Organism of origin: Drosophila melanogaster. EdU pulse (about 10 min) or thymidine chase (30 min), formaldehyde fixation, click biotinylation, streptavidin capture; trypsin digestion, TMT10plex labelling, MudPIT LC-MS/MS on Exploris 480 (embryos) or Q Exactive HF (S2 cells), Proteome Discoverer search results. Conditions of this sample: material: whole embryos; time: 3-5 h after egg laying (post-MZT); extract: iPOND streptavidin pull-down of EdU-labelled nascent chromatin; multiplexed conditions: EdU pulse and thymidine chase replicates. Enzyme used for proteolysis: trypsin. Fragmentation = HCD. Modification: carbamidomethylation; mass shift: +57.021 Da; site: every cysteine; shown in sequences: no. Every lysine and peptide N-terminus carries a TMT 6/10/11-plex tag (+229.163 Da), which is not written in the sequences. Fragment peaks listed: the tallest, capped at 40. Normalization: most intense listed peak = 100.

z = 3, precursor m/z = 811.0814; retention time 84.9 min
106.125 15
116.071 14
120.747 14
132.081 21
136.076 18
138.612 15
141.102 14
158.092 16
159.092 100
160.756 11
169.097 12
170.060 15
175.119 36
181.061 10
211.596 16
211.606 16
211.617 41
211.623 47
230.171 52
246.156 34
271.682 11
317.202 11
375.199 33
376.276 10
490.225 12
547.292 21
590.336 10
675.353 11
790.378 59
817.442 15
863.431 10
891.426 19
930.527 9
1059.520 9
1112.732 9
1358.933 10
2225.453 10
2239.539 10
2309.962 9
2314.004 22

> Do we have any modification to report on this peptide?
The answer is no.

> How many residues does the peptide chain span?
The peptide is 20 residues long.

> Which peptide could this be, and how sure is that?
* STEAGDTPAWQQLTLLDEAR (very high, 99%)

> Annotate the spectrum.
175.119 is y(1), 246.156 is y(2), 375.199 is y(3), 490.225 is y(4), 817.442 is y(7), 930.527 is y(8), 317.202 is b(1), 547.292 is b(3), 675.353 is b(5), 790.378 is b(6), 891.426 is b(7), 1059.520 is b(9), 158.092 is y(1)-NH3, 863.431 is a(7), 141.102 is PA-CO internal, 169.097 is PA internal, 159.092 is imm W, 230.171 is whole tag

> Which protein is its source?
Nuclear pore complex protein Nup214 (Nup214, Q9W1X4), residues 313 to 332.